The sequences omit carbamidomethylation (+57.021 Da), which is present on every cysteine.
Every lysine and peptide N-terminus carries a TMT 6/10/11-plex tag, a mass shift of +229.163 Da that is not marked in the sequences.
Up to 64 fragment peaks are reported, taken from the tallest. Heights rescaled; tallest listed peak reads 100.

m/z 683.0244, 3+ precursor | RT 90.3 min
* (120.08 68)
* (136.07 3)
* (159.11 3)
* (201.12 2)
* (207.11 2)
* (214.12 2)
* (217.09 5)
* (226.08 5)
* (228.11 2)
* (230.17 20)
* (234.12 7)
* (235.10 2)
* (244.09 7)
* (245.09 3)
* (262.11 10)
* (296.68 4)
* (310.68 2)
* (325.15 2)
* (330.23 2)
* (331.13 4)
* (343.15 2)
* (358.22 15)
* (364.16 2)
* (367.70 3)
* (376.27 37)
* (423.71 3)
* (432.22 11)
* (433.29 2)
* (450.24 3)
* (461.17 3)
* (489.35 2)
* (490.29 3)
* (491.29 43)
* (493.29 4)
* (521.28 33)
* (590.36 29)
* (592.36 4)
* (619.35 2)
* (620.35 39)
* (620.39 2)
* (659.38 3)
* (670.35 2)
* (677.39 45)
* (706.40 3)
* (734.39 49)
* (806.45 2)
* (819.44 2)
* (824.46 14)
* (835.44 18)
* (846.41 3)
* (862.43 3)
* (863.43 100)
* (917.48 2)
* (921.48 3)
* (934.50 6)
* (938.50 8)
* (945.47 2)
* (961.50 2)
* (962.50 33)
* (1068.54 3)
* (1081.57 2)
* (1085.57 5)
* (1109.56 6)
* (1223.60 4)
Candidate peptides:
#1 QYVNEVFNFSVDK (prob. 99%)
Elemental formula: C89[13C]8H145N19[15N]2O27 | Error: -15.3 ppm | Share of listed intensity explained: 91% | Bond coverage: 12 of 12 | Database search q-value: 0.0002 | Source protein: Protein Aster-B (Gramd1b, Q80TI0) | Organism: Mus musculus | Neutral mass: 2046.051 Da
Peak assignments: 376.27 = y1, 491.29 = y2, 590.36 = y3, 677.39 = y4, 824.46 = y5, 938.50 = y6, 1085.57 = y7, 358.22 = b1, 521.28 = b2, 620.35 = b3, 734.39 = b4, 863.43 = b5, 962.50 = b6, 1109.56 = b7, 1223.60 = b8, 659.38 = y4-H2O, 806.45 = y5-H2O, 921.48 = y6-NH3, 1068.54 = y7-NH3, 846.41 = b5-NH3, 945.47 = b6-NH3, 330.23 = a1, 493.29 = a2, 592.36 = a3, 706.40 = a4, 835.44 = a5, 934.50 = a6, 1081.57 = a7, 207.11 = int. FS-CO, 214.12 = int. VN, 217.09 = int. FS-H2O, 226.08 = int. NE-H2O, 234.12 = int. FN-CO, 235.10 = int. FS, 244.09 = int. NE, 262.11 = int. FN, 325.15 = int. VNE-H2O, 343.15 = int. VNE, 120.08 = F immonium, 136.07 = Y immonium, 230.17 = whole tag

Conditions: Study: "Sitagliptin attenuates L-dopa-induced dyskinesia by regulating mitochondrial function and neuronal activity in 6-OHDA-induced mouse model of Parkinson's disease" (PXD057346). The specimen is from Mus musculus. The digestion used trypsin. Instrument used: Orbitrap Exploris 240. Fragmentation used: HCD.